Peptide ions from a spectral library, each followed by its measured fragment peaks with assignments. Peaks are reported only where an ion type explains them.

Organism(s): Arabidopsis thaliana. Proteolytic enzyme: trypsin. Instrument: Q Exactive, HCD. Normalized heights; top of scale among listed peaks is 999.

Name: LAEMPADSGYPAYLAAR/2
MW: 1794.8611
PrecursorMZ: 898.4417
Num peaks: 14
136.076 107 Y immonium
141.103 58 int. PA-CO
157.133 204 a2
169.097 54 int. PA
185.128 391 b2
284.125 87 int. PAD
314.169 486 b3
676.340 138 y13^2+
761.431 498 y7
981.514 240 y9
1068.546 317 y10
1183.588 137 y11
1254.616 233 y12
1351.660 999 y13
Assignment confidence: very high, 99%

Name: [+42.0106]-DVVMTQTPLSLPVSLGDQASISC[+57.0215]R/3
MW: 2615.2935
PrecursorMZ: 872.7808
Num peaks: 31
183.149 61 int. PL-CO
187.108 83 int. VS
197.128 119 int. PV
201.123 38 int. LS
211.143 77 int. PL
266.149 192 int. PVS-H2O
280.165 267 int. PLS-H2O
284.160 137 int. PVS
298.175 158 int. PLS
328.185 83 a3
335.148 78 y2
411.260 38 int. PLSL
422.181 350 y3
535.263 124 y4
569.293 67 int. PVSLGD
622.294 320 y5
693.332 334 y6
695.340 238 y13^2+
804.365 69 y7-NH3
821.386 357 y7
900.468 75 y17^2+
936.414 180 y8
993.438 999 y9
1106.525 248 y10
1175.540 43 y11-H2O
1193.554 554 y11
1292.635 118 y12
1371.654 69 y13-H2O
1389.674 775 y13
1589.802 57 y15
1799.948 49 y17
Assignment confidence: high, 90%